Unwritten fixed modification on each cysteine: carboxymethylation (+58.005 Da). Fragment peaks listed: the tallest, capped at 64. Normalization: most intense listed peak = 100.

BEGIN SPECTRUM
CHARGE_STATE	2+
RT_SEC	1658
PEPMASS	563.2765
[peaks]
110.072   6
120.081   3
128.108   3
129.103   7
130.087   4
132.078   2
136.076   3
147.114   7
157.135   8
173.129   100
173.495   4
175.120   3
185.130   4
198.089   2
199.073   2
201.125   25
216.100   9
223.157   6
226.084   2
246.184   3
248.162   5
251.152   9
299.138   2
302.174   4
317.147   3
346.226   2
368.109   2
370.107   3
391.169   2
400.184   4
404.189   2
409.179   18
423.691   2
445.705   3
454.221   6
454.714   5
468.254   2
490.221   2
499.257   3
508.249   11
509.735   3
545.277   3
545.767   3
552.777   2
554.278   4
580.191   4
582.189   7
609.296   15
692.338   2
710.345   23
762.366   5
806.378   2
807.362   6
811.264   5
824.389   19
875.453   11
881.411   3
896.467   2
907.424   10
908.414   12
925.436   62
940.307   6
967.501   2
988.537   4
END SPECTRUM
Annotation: y1-H2O at 129.103 | y1-NH3 at 130.087 | y1 at 147.114 | a2 at 173.129 | internal-TN-H2O at 198.089 | b2 at 201.125 | internal-TN at 216.100 | y2 at 248.162 | internal-TNT-H2O at 299.138 | b3 at 302.174 | internal-TNT at 317.147 | y3-H2O at 391.169 | y3 at 409.179 | y8-H2O++ at 454.221 | b5-H2O at 499.257 | y4 at 508.249 | prec-H2O++ at 554.278 | y5 at 609.296 | y6-H2O at 692.338 | y6 at 710.345 | y7-H2O at 806.378 | y7-NH3 at 807.362 | y7 at 824.389 | y8-H2O at 907.424 | y8-NH3 at 908.414 | y8 at 925.436
ID: SITNTTVCTK (0.99)
Calculated monoisotopic mass: 1124.5383 Da
Mass error: +0.1 ppm
Intensity explained: 72%
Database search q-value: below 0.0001
Protein: Splicing factor 1 (Sf1, Q64213)
Residues: 272-281
Protein's organism: Mus musculus
Neutral mass: 1124.538 Da
Order not shown by the fragments: S1-I2

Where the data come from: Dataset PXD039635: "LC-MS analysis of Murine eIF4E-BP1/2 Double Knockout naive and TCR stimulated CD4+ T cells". The sample originates from Mus musculus. Proteomes of naive CD4+ T cells from eIF4E-BP1/2 double knockout and wild type mice are compared before and after 48 h TCR stimulation. The design tests the effect of loss of the eIF4E-binding proteins and of T cell stimulation. The sample: material: CD4+ T cells. Digestion enzyme: trypsin. Run on Orbitrap Fusion.